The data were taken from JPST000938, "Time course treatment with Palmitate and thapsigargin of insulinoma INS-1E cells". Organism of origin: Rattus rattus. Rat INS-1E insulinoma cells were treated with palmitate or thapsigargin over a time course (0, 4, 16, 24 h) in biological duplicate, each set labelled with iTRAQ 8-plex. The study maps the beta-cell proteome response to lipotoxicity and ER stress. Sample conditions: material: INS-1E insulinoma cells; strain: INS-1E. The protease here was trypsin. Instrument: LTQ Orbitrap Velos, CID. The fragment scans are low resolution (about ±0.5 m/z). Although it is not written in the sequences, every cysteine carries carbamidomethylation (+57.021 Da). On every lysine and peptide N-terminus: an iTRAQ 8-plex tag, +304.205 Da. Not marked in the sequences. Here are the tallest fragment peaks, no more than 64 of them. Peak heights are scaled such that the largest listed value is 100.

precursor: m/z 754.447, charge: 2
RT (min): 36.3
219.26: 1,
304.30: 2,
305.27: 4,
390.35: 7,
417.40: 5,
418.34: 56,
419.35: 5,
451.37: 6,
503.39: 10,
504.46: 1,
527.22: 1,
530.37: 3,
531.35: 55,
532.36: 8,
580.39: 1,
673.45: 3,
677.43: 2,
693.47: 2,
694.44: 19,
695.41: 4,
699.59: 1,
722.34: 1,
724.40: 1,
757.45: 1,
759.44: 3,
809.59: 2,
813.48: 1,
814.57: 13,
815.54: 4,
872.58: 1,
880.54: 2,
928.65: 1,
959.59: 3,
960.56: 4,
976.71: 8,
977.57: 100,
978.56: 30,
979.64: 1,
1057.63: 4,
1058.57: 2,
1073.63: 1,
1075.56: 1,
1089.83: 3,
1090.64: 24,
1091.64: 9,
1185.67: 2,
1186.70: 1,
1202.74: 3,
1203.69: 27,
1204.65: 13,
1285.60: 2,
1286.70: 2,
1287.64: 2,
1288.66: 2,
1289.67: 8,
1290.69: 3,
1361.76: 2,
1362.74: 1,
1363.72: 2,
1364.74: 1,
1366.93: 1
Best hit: LIPADNEK
P(correct): 99%
Chemical formula: C53[13C]14H114N16[15N]2O20; Calculated mass: 1506.8867 Da; Matched intensity: 75%; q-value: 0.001; Protein: Dihydrolipoyllysine-residue acetyltransferase component of pyruvate dehydrogenase complex, mitochondrial (Dlat, P08461); Location: 582-589; Order not shown by the fragments: P3-A4
Peak identities:
219.26: 1 <n/a>,
304.30: 2 <n/a>,
305.27: 4 <n/a>,
390.35: 7 <a1>,
417.40: 5 <n/a>,
418.34: 56 <b1>,
419.35: 5 <b1 isotope>,
451.37: 6 <y1>,
503.39: 10 <a2>,
504.46: 1 <n/a>,
527.22: 1 <n/a>,
530.37: 3 <n/a>,
531.35: 55 <b2>,
532.36: 8 <b2 isotope>,
580.39: 1 <y2>,
673.45: 3 <n/a>,
677.43: 2 <n/a>,
693.47: 2 <n/a>,
694.44: 19 <y3>,
695.41: 4 <y3 isotope>,
699.59: 1 <n/a>,
722.34: 1 <n/a>,
724.40: 1 <n/a>,
757.45: 1 <n/a>,
759.44: 3 <n/a>,
809.59: 2 <y4>,
813.48: 1 <n/a>,
814.57: 13 <b5>,
815.54: 4 <b5 isotope>,
872.58: 1 <n/a>,
880.54: 2 <n/a>,
928.65: 1 <n/a>,
959.59: 3 <y6-H2O>,
960.56: 4 <y6-NH3>,
976.71: 8 <n/a>,
977.57: 100 <y6>,
978.56: 30 <y6 isotope>,
979.64: 1 <n/a>,
1057.63: 4 <b7>,
1058.57: 2 <b7 isotope>,
1073.63: 1 <n/a>,
1075.56: 1 <n/a>,
1089.83: 3 <n/a>,
1090.64: 24 <y7>,
1091.64: 9 <y7 isotope>,
1185.67: 2 <n/a>,
1186.70: 1 <n/a>,
1202.74: 3 <n/a>,
1203.69: 27 <n/a>,
1204.65: 13 <n/a>,
1285.60: 2 <n/a>,
1286.70: 2 <n/a>,
1287.64: 2 <n/a>,
1288.66: 2 <n/a>,
1289.67: 8 <n/a>,
1290.69: 3 <n/a>,
1361.76: 2 <n/a>,
1362.74: 1 <n/a>,
1363.72: 2 <n/a>,
1364.74: 1 <n/a>,
1366.93: 1 <n/a>